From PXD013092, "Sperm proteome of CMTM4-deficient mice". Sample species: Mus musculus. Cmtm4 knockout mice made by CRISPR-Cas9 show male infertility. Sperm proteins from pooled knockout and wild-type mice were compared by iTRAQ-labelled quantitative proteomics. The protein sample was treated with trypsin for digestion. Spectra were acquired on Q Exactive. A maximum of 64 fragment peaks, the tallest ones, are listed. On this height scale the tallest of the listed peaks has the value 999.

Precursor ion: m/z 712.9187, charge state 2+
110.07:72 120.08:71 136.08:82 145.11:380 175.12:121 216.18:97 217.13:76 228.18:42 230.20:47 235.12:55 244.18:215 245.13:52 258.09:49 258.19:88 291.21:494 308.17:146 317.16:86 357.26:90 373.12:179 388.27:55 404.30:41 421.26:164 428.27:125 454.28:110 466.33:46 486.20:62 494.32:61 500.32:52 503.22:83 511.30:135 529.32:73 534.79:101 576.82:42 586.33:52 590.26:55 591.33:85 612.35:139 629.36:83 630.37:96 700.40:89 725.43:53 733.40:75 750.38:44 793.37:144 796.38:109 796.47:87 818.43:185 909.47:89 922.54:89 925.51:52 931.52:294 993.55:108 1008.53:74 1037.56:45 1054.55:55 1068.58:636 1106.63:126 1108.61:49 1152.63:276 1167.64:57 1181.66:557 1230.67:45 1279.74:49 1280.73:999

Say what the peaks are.
y1	291.21
y2	454.28
y3	511.30
y4	612.35
y5	725.43
y6	796.47
y7	925.51
y8	1054.55
y9	1167.64
b1	258.19
b3	500.32
b4	629.36
b5	700.40
a1	230.20
Imm-Y	136.08
tag ion	145.11

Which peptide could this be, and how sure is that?
  (+144.10)-LLEEALTGYK(+144.10) | 0.99

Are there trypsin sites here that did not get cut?
Missed sites: 0.

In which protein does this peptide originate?
Sperm flagellar protein 2 (Spef2, Q8C9J3), residues 669 to 678.

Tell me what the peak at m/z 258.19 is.
m/z 258.19: b1, the first residue (L), charge 1+.